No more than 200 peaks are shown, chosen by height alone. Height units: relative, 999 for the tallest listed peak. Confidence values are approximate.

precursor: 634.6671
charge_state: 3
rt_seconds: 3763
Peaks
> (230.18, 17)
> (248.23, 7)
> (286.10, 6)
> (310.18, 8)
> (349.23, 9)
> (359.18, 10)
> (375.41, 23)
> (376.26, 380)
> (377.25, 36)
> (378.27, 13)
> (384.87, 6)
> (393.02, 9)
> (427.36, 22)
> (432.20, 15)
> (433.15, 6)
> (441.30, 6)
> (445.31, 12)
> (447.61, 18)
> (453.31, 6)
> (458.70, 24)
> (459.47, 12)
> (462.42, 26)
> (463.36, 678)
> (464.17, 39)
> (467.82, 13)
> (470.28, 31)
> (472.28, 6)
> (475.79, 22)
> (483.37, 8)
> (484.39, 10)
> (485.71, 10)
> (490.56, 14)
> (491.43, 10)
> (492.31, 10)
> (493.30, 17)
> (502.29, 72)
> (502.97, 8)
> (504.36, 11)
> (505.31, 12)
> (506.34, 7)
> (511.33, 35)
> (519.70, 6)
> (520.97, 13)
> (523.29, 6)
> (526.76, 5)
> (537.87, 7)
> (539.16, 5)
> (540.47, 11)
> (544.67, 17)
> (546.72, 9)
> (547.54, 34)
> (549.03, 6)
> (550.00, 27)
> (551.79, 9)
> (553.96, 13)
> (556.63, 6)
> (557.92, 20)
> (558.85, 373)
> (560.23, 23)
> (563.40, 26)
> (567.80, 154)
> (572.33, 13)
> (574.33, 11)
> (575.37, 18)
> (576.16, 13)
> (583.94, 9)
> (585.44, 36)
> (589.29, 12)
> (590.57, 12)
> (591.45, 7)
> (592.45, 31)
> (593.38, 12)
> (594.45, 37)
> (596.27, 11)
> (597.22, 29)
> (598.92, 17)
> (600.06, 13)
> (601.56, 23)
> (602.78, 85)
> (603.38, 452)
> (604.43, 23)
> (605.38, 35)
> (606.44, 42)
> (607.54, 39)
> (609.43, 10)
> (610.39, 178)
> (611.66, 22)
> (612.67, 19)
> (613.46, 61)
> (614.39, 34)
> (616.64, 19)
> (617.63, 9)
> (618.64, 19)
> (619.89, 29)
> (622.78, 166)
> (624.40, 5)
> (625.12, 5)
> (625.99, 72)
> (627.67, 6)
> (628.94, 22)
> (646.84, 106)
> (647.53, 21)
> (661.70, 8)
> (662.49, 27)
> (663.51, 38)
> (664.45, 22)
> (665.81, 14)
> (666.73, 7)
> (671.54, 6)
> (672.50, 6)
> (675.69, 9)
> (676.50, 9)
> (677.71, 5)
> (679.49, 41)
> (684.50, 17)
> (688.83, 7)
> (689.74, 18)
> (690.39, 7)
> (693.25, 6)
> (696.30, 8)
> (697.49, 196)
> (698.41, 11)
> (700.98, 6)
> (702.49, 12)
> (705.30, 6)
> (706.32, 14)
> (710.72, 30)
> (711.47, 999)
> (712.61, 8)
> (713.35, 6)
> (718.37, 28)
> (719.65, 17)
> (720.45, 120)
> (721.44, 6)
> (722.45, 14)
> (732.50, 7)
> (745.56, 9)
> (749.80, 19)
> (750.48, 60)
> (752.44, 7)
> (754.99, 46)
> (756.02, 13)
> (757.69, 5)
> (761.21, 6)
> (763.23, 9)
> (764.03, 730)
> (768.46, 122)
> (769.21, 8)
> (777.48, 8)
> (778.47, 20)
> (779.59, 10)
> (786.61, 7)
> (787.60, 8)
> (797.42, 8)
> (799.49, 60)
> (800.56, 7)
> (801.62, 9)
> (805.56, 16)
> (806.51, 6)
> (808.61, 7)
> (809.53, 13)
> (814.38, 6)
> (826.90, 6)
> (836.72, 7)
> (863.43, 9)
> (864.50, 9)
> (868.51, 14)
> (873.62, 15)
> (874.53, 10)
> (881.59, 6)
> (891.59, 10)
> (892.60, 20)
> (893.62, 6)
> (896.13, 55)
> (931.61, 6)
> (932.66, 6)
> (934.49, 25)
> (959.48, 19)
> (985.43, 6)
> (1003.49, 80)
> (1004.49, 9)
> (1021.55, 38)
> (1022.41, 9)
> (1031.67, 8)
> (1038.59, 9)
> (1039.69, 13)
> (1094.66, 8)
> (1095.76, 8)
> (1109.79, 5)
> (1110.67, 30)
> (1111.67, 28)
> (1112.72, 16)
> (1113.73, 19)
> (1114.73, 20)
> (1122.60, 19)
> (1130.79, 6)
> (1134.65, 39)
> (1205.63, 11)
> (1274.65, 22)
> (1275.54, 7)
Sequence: [TMT6plex]-TNDASSESIASFSK[TMT6plex], 0.99
PTMs: a TMT 6/10/11-plex tag on the N-terminus and a TMT 6/10/11-plex tag on K14; Formula: C75[13C]8H134N18[15N]2O30; Theoretical neutral mass: 1900.9784 Da; Bonds covered: 9 of 13; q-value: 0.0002; From protein: STE20-related kinase adapter protein alpha (STRADA, Q7RTN6); Taxon: Homo sapiens; Precursor neutral mass: 1900.979 Da
Ion assignments: 376.26 (y1), 463.36 (y2), 610.39 (y3), 697.49 (y4), 768.46 (y5), 560.23 (b3), 718.37 (b5), 934.49 (b7), 1021.55 (b8), 511.33 (b8^2), 1134.65 (b9), 567.80 (b9^2), 603.38 (b10^2), 646.84 (b11^2), 764.03 (b13^2), 592.45 (y3-18), 679.49 (y4-18), 750.48 (y5-18), 427.36 (b2-18), 1003.49 (b8-18), 502.29 (b8-18^2), 558.85 (b9-18^2), 1274.65 (b11-18), 711.47 (b12-18^2), 720.45 (b12^2 or y12-18^2), 377.25 (y1 M+1), 464.17 (y2 M+1), 593.38 (y3-18 M+1), 698.41 (y4 M+1), 1004.49 (b8-18 M+1), 1022.41 (b8 M+1), 1275.54 (b11-18 M+1)

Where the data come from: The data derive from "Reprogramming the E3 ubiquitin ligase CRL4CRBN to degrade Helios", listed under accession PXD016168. The specimen is from Homo sapiens. Sample conditions: run type: fraction series; strain: Jurkat; material: cells; health: T-cell acute lymphoblastic leukemia cell line; time: 4 hours; tmt channels: vehicle (DMSO) x3, ALV1 1 µM, ALV2 1 µM; fraction: 11. Digestion was done with trypsin. Mass spectrometer: Orbitrap Fusion Lumos. Fragmentation method: CID. The fragment scans are low resolution (about ±0.5 m/z).